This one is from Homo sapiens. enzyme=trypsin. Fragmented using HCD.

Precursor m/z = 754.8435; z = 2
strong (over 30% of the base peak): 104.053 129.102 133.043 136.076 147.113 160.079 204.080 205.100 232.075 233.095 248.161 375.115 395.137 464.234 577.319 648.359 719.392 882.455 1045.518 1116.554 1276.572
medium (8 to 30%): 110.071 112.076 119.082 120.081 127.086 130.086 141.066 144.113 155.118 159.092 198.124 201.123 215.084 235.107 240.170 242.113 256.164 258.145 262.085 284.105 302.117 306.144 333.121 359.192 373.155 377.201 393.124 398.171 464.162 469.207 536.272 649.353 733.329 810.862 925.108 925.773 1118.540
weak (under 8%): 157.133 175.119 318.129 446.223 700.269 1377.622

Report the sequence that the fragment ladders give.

Precursor (2+) at m/z 754.8435: neutral mass 1507.672 Da.

The y ions, taken from the C-terminus, build up from water plus a proton (19.018):
y1 147.113: +128.095 = K
y2 248.161: +101.048 = T
y3 377.201: +129.040 = E
y4 464.234: +87.033 = S
y5 577.319: +113.085 = L/I
y6 648.359: +71.040 = A
y7 719.392: +71.033 = A
y8 882.455: +163.063 = Y
y9 1045.518: +163.063 = Y
y10 1116.554: +71.036 = A
y12 1377.622: +261.068 = a gap, perhaps C(+57.02) + T, or M(+15.99) + N
Last y -> MH+ (whole peptide): 131.06 = M

The b series is read from the N-terminus and starts from a proton (1.007):
b2 233.095: +232.088 = a gap, perhaps M + T
b3 393.124: +160.029 = C(+57.02)
b4 464.162: +71.038 = A

Across the two ladders, b 233.095 to the complement of y 1377.622: 101.03 = T

MTC[Carbamidomethyl]AYYAAISETK is the matched peptide, and its calculated mass is 1507.669 Da. Telling L from I takes more than these masses.

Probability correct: 0.99
Matched peaks: {"y1": 147.113, "y2": 248.161, "y3": 377.201, "y4": 464.234, "y5": 577.319, "y6": 648.359, "y7": 719.392, "y8": 882.455, "y9": 1045.518, "y10": 1116.554, "y12": 1377.622, "b2": 233.095, "b3": 393.124, "b4": 464.162, "y1-H2O": 129.102, "y1-NH3": 130.086, "y3-H2O": 359.192, "y4-H2O": 446.223, "b2-H2O": 215.084, "b3-H2O": 375.115, "a2": 205.100, "int(IS)": 201.123, "int(C[Carbamidomethyl]A-CO)": 204.080, "int(C[Carbamidomethyl]A)": 232.075, "int(AY)": 235.107, "int(AAI)": 256.164, "int(TC[Carbamidomethyl])": 262.085, "int(YAA)": 306.144, "int(SET)": 318.129, "int(TC[Carbamidomethyl]A)": 333.121, "int(C[Carbamidomethyl]AY)": 395.137, "int(AYY)": 398.171, "int(AYYA)": 469.207, "imm(M)": 104.053, "imm(C(cam))": 133.043, "imm(Y)": 136.076}